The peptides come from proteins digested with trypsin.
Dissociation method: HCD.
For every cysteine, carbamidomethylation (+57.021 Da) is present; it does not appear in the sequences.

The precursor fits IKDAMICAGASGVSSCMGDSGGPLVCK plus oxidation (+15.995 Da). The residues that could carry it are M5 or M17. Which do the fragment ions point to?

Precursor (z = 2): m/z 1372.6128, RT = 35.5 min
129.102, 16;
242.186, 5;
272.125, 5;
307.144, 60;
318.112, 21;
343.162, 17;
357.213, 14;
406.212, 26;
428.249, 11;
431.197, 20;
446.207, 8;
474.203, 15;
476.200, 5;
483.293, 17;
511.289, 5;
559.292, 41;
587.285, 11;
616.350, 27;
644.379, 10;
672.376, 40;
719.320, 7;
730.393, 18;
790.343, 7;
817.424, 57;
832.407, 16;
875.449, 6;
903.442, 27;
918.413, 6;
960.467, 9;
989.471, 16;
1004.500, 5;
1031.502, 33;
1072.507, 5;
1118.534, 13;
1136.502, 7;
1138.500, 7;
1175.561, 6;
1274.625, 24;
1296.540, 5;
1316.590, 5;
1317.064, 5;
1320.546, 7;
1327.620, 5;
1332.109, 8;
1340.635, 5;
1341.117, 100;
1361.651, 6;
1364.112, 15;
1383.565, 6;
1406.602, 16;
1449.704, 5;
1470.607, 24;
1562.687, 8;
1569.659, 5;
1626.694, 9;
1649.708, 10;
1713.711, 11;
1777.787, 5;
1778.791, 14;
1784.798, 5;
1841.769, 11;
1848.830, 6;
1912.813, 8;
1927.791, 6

Evidence: b5 at 559.292, b6 at 672.376 and b10 at 1031.502. Fits M17. Does not fit M5. The modification sits at M17, so the peptide is IKDAMICAGASGVSSCM(+15.99)GDSGGPLVCK.

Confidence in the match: 0.99
Annotation: 129.102 (y1-H2O) | 242.186 (b2) | 307.144 (y2) | 318.112 (DAM internal) | 357.213 (b3) | 406.212 (y3) | 428.249 (b4) | 431.197 (DAMI internal) | 446.207 (KDAM internal) | 476.200 (AMIC internal) | 559.292 (b5) | 616.350 (y5) | 644.379 (a6) | 672.376 (b6) | 730.393 (y7) | 817.424 (y8) | 832.407 (b7) | 875.449 (a8) | 903.442 (b8) | 960.467 (b9) | 989.471 (y10) | 1031.502 (b10) | 1072.507 (y11-CH4SO) | 1118.534 (b11) | 1136.502 (y11) | 1175.561 (b12) | 1274.625 (b13) | 1296.540 (y12) | 1361.651 (b14) | 1364.112 (precursor-NH3 2+) | 1383.565 (y13) | 1406.602 (y14-CH4SO) | 1470.607 (y14) | 1562.687 (y16-CH4SO) | 1569.659 (y15) | 1626.694 (y16) | 1713.711 (y17) | 1777.787 (y19-CH4SO) | 1841.769 (y19) | 1848.830 (y20-CH4SO) | 1912.813 (y20) | 1927.791 (b19)